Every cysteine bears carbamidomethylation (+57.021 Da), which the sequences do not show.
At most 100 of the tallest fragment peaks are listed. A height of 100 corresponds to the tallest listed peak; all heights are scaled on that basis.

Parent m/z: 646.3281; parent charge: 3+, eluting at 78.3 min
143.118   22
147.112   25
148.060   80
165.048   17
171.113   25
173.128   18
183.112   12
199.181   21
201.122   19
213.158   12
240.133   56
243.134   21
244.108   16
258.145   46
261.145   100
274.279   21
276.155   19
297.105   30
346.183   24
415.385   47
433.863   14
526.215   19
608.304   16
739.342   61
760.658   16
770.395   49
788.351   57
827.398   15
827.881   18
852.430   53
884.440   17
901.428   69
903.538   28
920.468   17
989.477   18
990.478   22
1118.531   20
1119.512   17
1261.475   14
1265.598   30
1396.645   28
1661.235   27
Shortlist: {"LGIGTVMFEHIMNFAEK": "99%"}
Mods: none
Monoisotopic mass: 1935.9587 Da
Precursor error: +2.0 ppm
Intensity explained: 29%
Bond coverage: 10 of 16
Neutral mass: 1935.962 Da
Stretches of unproven order: L1-G2, G4-V6, E9-H10, N13-A15
Fragment matches:
| m/z | ion |
|---|---|
| 147.112 | y1 |
| 276.155 | y2 |
| 608.304 | y5 |
| 739.342 | y6 |
| 852.430 | y7 |
| 1118.531 | y9 |
| 1265.598 | y10 |
| 1396.645 | y11 |
| 827.398 | y14^2 |
| 171.113 | b2 |
| 258.145 | y2-18 |
| 143.118 | a2 |

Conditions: Organism(s): Drosophila melanogaster. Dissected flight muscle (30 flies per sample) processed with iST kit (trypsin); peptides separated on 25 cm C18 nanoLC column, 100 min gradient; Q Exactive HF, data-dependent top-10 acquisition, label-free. Sample details: material: flight muscle. Protease used: trypsin. Note that the data were acquired on Q Exactive HF with HCD fragmentation.